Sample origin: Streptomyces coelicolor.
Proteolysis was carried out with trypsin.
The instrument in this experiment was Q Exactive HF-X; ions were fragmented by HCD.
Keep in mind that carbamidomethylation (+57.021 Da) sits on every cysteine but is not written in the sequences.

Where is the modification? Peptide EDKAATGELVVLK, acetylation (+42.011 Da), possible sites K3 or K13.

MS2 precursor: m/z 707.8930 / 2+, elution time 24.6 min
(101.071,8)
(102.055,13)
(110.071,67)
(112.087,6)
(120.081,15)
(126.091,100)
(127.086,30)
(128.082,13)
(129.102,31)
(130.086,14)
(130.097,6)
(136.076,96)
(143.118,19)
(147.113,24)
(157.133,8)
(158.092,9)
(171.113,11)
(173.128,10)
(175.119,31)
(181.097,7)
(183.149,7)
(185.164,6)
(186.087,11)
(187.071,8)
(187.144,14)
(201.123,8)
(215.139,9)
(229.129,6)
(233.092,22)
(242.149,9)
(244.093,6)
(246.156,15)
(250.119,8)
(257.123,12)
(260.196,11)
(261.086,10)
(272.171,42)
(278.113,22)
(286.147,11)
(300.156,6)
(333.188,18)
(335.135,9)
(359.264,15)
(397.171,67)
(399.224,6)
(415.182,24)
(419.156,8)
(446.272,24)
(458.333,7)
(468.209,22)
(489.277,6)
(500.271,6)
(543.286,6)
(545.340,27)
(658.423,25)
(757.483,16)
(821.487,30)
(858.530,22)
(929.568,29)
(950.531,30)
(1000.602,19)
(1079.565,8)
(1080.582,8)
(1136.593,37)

The modification is located at K3, i.e. EDK[Acetyl]AATGELVVLK. The signal assigned to y1 at 147.113, b3 at 415.182 and y9 at 929.568 is compatible with K3 and not with K13.

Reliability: 0.99
Ions assigned: 147.113 (y1), 260.196 (y2), 359.264 (y3), 458.333 (y4), 757.483 (y7), 858.530 (y8), 929.568 (y9), 1000.602 (y10), 415.182 (b3), 129.102 (y1-H2O), 130.086 (y1-NH3), 397.171 (b3-H2O), 468.209 (b4-H2O), 102.055 (a1), 300.156 (GEL internal), 399.224 (GELV internal), 126.091 (imm. K(ac)-NH3), 143.118 (imm. K(ac))
Probable second peptide in the scan: YNGEEYLVLSAR/2 at m/z 707.35, with 175.119 (y1), 246.156 (y2), 278.113 (b2), 333.188 (y3), 335.135 (b3), 446.272 (y4), 545.340 (y5), 658.423 (y6), 821.487 (y7), 950.531 (y8), 1079.565 (y9), 1136.593 (y10)